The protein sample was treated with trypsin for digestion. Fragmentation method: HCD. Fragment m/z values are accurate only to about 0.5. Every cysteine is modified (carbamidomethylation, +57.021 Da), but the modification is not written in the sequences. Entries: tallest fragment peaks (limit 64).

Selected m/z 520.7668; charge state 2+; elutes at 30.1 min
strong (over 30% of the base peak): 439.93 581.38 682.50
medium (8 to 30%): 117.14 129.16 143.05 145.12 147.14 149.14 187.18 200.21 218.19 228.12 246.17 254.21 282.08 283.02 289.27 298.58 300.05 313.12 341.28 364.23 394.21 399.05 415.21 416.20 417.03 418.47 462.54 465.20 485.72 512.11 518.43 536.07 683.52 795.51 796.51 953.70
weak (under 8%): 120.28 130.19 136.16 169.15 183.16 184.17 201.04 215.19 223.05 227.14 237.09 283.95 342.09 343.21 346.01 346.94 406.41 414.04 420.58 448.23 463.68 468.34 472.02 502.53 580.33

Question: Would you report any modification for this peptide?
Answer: No modifications to list.

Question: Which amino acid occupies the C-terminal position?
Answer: Lysine (K)

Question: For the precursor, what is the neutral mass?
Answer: 1039.519 Da = 2 × (m/z − 1.00728).

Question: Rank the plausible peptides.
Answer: SGTLTYEAAK, confident

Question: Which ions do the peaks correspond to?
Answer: 682.50: y6; 439.93: y8-H2O++; 581.38: y5; 246.17: b3; 795.51: y7; 228.12: b3-H2O; 200.21: y2-H2O; 289.27: y3; 218.19: y2 or a3; 147.14: y1; 129.16: y1-H2O; 683.52: y6 iso1; 341.28: b4-H2O; 953.70: y9; 512.11: prec-H2O++; 796.51: y7 iso1; 145.12: b2; 117.14: a2; 136.16: imm(Y); 468.34: y9-H2O++

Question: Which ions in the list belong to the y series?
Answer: y1, y3, y5, y6, y7 and y9.

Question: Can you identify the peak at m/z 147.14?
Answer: The ion y1 accounts for m/z 147.14: the last residue (K), charge 1+.

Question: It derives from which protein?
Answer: Succinate--CoA ligase [ADP-forming] subunit alpha (sucD, Q9RUY2), residues 165 to 174.